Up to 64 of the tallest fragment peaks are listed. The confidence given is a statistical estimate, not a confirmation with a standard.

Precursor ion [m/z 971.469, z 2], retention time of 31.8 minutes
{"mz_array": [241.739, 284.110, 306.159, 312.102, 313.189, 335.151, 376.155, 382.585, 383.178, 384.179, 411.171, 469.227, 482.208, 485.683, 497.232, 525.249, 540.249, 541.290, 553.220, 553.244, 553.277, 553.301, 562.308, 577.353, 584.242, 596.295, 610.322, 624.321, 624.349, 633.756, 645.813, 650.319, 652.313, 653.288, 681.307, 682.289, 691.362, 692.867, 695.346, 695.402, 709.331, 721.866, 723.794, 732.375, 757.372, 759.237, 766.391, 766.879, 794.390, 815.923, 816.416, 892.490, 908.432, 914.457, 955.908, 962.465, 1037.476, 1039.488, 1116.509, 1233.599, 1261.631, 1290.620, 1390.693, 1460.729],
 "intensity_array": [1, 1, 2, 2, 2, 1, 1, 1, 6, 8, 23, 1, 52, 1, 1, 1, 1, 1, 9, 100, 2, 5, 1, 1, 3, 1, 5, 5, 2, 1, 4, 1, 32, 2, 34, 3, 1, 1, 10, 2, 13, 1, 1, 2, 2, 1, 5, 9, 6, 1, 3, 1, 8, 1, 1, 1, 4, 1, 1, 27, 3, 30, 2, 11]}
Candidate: C[+39.9949]PAVAAVGPVENLPDYMR (moderate)
Neutral mass: 1940.923 Da
Identified fragments:
| m/z | ion |
|---|---|
| 284.110 | a3 |
| 306.159 | y2 |
| 312.102 | b3 |
| 313.189 | int(AVAA) |
| 383.178 | a4 |
| 411.171 | b4 |
| 469.227 | y3 |
| 482.208 | b5 |
| 525.249 | a6 |
| 553.244 | b6 |
| 553.301 | int(PVENL) |
| 624.321 | a7 |
| 645.813 | y11 2+ |
| 652.313 | b7 |
| 681.307 | y5 |
| 695.346 | y12 2+ |
| 709.331 | b8 |
| 721.866 | y13-H2O 2+ |
| 757.372 | y14-H2O 2+ |
| 766.391 | y14 2+ |
| 794.390 | y6 |
| 815.923 | y15 2+ |
| 908.432 | y7 |
| 962.465 | p-H2O 2+ |
| 1037.476 | y8 |
| 1233.599 | y10 |
| 1261.631 | b13 |
| 1290.620 | y11 |
| 1460.729 | y13 |

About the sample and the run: The proteins had been digested by trypsin. Tandem mass spectra were obtained on timsTOF Pro.